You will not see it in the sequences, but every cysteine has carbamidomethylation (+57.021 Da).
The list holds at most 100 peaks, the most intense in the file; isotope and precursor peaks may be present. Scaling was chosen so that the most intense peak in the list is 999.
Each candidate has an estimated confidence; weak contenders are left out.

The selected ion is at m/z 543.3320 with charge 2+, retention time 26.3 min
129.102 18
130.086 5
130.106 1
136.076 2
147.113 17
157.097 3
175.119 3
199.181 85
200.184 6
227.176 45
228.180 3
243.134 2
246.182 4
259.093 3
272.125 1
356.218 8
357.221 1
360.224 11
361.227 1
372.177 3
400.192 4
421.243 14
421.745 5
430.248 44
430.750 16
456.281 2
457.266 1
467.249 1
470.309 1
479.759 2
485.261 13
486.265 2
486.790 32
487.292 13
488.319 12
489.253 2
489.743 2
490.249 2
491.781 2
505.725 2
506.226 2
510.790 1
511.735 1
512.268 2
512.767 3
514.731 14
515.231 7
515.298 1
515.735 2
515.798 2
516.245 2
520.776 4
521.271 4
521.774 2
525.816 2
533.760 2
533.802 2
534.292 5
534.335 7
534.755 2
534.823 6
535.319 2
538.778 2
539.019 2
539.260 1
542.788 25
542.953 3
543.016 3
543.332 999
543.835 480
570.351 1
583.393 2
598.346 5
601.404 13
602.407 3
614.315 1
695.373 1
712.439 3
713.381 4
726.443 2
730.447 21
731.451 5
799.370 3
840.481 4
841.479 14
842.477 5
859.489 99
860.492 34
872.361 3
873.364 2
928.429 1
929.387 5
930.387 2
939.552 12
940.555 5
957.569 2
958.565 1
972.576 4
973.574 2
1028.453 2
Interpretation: LIEEIKNVK
Match probability: 0.99
Chemical formula: C49H88N12O15
Calculated mass: 1084.6492 Da
Share of listed intensity explained: 93%
Marked peaks: 147.113 = y1, 246.182 = y2, 360.224 = y3, 488.319 = y4, 601.404 = y5, 730.447 = y6, 859.489 = y7, 430.248 = y7²⁺, 972.576 = y8, 486.790 = y8²⁺, 227.176 = b2, 356.218 = b3, 485.261 = b4, 598.346 = b5, 726.443 = b6, 840.481 = b7, 939.552 = b8, 129.102 = y1-H2O, 130.086 = y1-NH3, 470.309 = y4-H2O, 712.439 = y6-H2O, 841.479 = y7-H2O, 421.243 = y7-H2O²⁺, 467.249 = b4-H2O, 199.181 = a2, 457.266 = a4, 570.351 = a5, 534.823 = parent-NH3²⁺, 543.332 = parent²⁺, 243.134 = internal-IE, 259.093 = internal-EE, 372.177 = internal-IEE, 130.106 = y1-H2O M+1, 200.184 = a2 M+1, 228.180 = b2 M+1, 357.221 = b3 M+1, 361.227 = y3 M+1, 421.745 = y7-H2O²⁺ M+1, 430.750 = y7²⁺ M+1, 486.265 = b4 M+1, 487.292 = y8²⁺ M+1, 543.835 = parent²⁺ M+1, 602.407 = y5 M+1, 731.451 = y6 M+1, 842.477 = y7-H2O M+1, 860.492 = y7 M+1, 940.555 = b8 M+1, 973.574 = y8 M+1

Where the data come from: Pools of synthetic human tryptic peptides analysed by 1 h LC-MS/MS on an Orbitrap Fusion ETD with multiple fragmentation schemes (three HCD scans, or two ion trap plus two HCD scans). Sample conditions: run type: standard. The fragments were produced by HCD. These are synthetic peptides, not a digest.